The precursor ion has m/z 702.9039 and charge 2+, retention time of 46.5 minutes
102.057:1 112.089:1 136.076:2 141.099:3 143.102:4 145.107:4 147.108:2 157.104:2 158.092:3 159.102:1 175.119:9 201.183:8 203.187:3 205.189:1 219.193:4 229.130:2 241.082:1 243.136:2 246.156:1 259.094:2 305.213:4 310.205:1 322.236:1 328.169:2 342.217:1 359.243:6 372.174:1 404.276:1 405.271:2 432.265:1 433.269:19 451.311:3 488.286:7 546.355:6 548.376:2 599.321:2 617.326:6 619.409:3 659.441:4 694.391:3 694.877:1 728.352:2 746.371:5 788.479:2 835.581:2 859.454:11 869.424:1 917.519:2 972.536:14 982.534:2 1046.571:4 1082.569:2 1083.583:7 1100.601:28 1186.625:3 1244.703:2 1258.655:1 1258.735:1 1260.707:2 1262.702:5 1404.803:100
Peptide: (+304.21)-QLLEEELAR
Estimated confidence: firm
Mods: an iTRAQ 8-plex tag on the N-terminus
Chemical formula: C54[13C]7H105N16[15N]O20
Monoisotopic mass: 1403.7927 Da
Precursor error: +0.4 ppm
Cleavages seen: 8 of 8
From protein: Plectin (PLEC, Q15149)
Position in protein: 1867-1875
Neutral mass: 1403.793 Da
What each peak is:
102.057 imm. E
112.089 imm. R-NH3
158.092 y(1)-NH3
175.119 y(1)
229.130 y(2)-NH3
246.156 y(2)
305.213 intact tag
342.217 y(3)-NH3
359.243 y(3)
372.174 int(LEE)
405.271 a(1)
433.269 b(1)
488.286 y(4)
546.355 b(2)
599.321 y(5)-H2O
617.326 y(5)
659.441 b(3)
694.391 parent-NH3²⁺
728.352 y(6)-H2O
746.371 y(6)
788.479 b(4)
859.454 y(7)
917.519 b(5)
972.536 y(8)
1046.571 b(6)
1404.803 parent

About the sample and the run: The sample is from Homo sapiens. Conditions of this sample: strain: Calu-3; material: cells. Enzyme used for proteolysis: trypsin. MS instrument: TripleTOF 5600.